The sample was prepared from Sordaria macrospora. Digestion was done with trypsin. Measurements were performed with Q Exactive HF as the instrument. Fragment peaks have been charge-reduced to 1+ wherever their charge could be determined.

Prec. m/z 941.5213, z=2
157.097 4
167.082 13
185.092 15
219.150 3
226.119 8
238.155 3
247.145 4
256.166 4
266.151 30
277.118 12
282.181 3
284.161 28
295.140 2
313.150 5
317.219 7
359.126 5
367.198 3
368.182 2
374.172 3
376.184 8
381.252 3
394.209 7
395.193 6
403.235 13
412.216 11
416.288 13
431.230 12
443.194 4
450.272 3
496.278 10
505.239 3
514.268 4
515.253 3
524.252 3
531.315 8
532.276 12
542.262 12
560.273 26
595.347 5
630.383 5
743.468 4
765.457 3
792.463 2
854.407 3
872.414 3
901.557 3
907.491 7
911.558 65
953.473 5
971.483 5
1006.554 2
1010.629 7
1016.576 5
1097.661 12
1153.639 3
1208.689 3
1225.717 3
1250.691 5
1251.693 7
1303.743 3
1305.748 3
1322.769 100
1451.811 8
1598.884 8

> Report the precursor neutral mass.
1881.028 Da, where the mass equals 2 times (m/z − 1.00728).

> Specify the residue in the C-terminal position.
Lysine (K).

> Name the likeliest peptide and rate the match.
1. PSVFEPQSVPALVDVGLK, secure

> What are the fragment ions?
1322.77 y13, 911.56 y9, 266.15 b3-H2O, 284.16 b3, 560.27 b5, 185.09 b2, 167.08 b2-H2O, 416.29 y4, 403.24 a4, 532.28 a5, 1097.66 y11, 431.23 b4, 542.26 b5-H2O, 277.12 FE internal, 412.22 PQSV internal, 496.28 PALVD internal, 1451.81 y14, 1598.88 y15, 531.32 y5, 226.12 PQ internal, 1010.63 y10, 317.22 y3, 313.15 PQS internal, 595.35 PALVDV internal, 953.47 b9-H2O, 630.38 y6, 971.48 b9, 247.15 VF internal, 743.47 y7, 256.17 a3, 157.10 a2, 374.17 FEP internal, 282.18 PAL internal, 1208.69 y12-NH3, 854.41 b8-H2O, 219.15 VF-CO internal, 872.41 b8, 1225.72 y12, 381.25 VPAL internal, 1305.75 y13-NH3, 295.14 PQS-H2O internal

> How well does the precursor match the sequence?
The mass error is +1.7 ppm, as the calculated m/z is 941.5197.

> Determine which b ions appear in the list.
b2, b3, b4, b5, b8 and b9.

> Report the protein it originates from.
Thiazole biosynthetic enzyme (SMACR_06409, A0A8S8ZIK3), residues 3 to 20.